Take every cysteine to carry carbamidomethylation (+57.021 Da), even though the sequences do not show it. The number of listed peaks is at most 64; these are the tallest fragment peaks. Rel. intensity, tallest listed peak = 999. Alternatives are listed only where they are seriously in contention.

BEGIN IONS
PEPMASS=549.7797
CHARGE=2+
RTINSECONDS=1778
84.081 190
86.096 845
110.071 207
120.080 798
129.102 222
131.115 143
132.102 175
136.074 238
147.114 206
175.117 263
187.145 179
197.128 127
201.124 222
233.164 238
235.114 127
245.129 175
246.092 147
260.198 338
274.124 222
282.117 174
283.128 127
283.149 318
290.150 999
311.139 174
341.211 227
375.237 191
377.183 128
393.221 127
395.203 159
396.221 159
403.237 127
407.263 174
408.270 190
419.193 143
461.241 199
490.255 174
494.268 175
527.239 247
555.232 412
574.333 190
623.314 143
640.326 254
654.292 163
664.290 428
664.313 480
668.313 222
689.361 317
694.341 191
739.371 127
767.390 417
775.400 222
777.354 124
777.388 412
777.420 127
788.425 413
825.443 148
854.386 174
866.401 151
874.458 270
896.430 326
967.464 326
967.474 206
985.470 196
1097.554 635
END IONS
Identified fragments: 86.10 Imm-L/I, 120.08 Imm-F, 136.07 Imm-Y, 175.12 y1, 283.15 a2, 311.14 b2, 461.24 y5, 574.33 y6, 689.36 y7, 788.43 y8
Best candidate: FYVDIAGTGR
Confidence: very high, 99%
Bond coverage: 5 of 9 | Observed mass: 1097.545 Da

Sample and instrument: The sample was obtained from Schistosoma haematobium. Recorded for this sample: run type: fraction series; strain: Egyptian strain; extract: OFFGEL fraction, trypsin digest; fraction: 9. Enzyme used for proteolysis: trypsin. Spectrometer: TripleTOF 5600.